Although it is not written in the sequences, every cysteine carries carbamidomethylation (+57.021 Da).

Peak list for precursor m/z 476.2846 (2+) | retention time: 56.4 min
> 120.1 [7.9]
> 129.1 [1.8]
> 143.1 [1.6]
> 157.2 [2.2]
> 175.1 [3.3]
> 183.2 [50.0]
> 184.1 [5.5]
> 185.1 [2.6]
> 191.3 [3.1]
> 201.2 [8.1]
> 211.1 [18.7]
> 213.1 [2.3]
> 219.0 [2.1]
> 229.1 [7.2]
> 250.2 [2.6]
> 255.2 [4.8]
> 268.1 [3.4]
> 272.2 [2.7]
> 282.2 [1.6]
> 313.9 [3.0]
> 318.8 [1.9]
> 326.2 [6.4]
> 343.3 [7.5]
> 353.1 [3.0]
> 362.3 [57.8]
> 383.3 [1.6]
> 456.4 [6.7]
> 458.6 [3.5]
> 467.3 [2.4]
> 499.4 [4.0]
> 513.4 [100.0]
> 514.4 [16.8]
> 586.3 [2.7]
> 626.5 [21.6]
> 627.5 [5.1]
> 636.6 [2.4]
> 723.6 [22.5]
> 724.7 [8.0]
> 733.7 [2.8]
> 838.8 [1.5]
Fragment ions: 175.1 y1+ | 272.2 y2+ | 343.3 y3+ | 456.4 y4+ | 513.4 y5+ | 626.5 y6+ | 313.9 y6++ | 723.6 y7+ | 362.3 y7++ | 326.2 b3+ | 157.2 y1-H2O+ | 255.2 y2-NH3+ | 211.1 b2-H2O+ | 201.2 a2+ | 514.4 y5+ isotope | 627.5 y6+ isotope | 724.7 y7+ isotope
Suggested sequence: LDPIGLAPR (99%)
Modified residues: none
Monoisotopic mass: 950.5549 Da
Precursor error: -0.3 ppm
Matched intensity: 72%
Bond coverage: 7 of 8

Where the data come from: Organism(s): Methylorubrum extorquens PA1. Recorded for this sample: strain: PA1; material: bacterial cells. Proteolytic enzyme: trypsin. Instrument and fragmentation method: Orbitrap Fusion, HCD. Fragment tolerance: 0.5 m/z.